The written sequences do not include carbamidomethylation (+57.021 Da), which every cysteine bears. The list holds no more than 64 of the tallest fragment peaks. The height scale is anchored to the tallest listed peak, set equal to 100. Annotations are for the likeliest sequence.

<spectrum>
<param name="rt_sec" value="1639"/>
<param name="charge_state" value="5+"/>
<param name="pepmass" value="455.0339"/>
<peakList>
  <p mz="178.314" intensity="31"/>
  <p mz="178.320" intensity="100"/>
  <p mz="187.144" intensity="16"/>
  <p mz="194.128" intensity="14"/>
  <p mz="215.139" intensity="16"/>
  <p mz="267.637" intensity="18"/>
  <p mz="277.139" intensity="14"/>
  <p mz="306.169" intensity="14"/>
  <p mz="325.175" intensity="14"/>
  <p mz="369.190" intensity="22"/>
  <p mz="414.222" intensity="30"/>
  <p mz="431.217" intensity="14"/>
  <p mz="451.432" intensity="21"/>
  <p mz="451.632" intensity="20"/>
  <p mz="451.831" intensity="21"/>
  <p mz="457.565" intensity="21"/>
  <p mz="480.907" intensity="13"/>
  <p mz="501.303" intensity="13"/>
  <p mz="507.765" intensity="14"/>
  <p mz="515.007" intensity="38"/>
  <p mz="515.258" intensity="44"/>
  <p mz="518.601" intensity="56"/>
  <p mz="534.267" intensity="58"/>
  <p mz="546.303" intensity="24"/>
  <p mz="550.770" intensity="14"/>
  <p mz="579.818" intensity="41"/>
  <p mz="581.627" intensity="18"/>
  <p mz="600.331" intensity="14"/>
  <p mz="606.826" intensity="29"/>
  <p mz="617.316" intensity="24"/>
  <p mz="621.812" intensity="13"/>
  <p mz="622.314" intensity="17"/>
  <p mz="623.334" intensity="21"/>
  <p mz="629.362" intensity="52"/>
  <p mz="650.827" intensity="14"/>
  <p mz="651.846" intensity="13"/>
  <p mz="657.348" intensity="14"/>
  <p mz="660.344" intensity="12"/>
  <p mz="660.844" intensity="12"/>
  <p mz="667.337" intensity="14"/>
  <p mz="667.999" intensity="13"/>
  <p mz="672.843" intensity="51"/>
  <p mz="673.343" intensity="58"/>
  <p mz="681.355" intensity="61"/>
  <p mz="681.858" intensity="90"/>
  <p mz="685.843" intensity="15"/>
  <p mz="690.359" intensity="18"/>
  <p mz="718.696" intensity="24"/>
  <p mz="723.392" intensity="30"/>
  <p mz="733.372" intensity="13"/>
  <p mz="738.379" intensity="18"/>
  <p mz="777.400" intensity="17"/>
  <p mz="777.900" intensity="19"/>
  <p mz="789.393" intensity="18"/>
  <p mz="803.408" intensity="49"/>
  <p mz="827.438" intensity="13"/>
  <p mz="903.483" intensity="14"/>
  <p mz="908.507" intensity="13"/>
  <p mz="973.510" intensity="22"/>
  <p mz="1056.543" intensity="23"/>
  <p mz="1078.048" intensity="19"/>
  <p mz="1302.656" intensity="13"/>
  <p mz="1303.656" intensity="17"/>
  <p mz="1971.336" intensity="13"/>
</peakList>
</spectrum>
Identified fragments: y4 at 546.303; z3 at 431.217; z5 at 667.337; z10(2+) at 621.812; z12(2+) at 685.843; z12(3+) at 457.565; z19(3+) at 718.696; b2 at 215.139; c5 at 501.303; c6 at 629.362; c7 at 789.393; c9 at 973.510; c11(2+) at 579.818; c12(2+) at 623.334; c14(2+) at 723.392; c15(2+) at 803.408; c16(3+) at 581.627; c18(3+) at 657.348; a2 at 187.144; precursor-H2O(5+) at 451.432; precursor-NH3(5+) at 451.632; precursor-NH3(5+) 13C at 451.831; z10(2+) 13C at 622.314
Possible sequences:
  TLPATQCLAGKSVTCHVKHY (99%)
Formula: C98H159N29O29S2 | Monoisotopic mass: 2270.1300 Da | Precursor error: +1.4 ppm | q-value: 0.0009 | Protein match: Immunoglobulin heavy constant alpha 1 (IGHA1, P01876) | Position in protein: 71-90 | Species: Homo sapiens | Measured neutral mass: 2270.133 Da | Stretches of unproven order: P3-T5, V13-T14, H19-Y20

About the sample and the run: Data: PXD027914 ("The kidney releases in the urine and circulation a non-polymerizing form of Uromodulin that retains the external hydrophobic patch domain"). The sample derives from Homo sapiens. Experimental condition: method: Orbitrap Fusion Lumos, chymotrypsin digest, EThcD. Proteins were subjected to digestion with chymotrypsin. The technique used to fragment the peptides was EThcD.